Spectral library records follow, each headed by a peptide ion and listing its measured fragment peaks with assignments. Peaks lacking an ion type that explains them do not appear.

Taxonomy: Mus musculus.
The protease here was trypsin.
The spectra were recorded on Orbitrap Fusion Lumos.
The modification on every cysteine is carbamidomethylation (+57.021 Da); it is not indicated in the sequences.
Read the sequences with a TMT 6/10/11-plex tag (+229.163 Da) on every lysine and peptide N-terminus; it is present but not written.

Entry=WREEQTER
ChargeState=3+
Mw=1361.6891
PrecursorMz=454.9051
158.093 -> 235 (y1-NH3), 159.092 -> 226 (imm. W), 175.120 -> 999 (y1), 230.171 -> 353 (cleaved tag), 231.098 -> 79 (int(TE)), 286.680 -> 126 (b2++)
287.136 -> 73 (y2-NH3), 304.163 -> 146 (y2), 388.256 -> 92 (a1), 405.211 -> 257 (y3), 415.723 -> 230 (b4++), 416.251 -> 223 (b1)
479.753 -> 150 (b5++), 515.259 -> 76 (y4-H2O), 516.243 -> 231 (y4-NH3), 533.270 -> 236 (y4), 555.326 -> 354 (b2-NH3), 644.303 -> 75 (y5-H2O)
662.313 -> 178 (y5), 684.369 -> 240 (b3-NH3), 773.346 -> 68 (y6-H2O), 791.356 -> 232 (y6), 813.413 -> 107 (b4-NH3), 930.430 -> 130 (y7-NH3)
$$$$
Confidence: 99%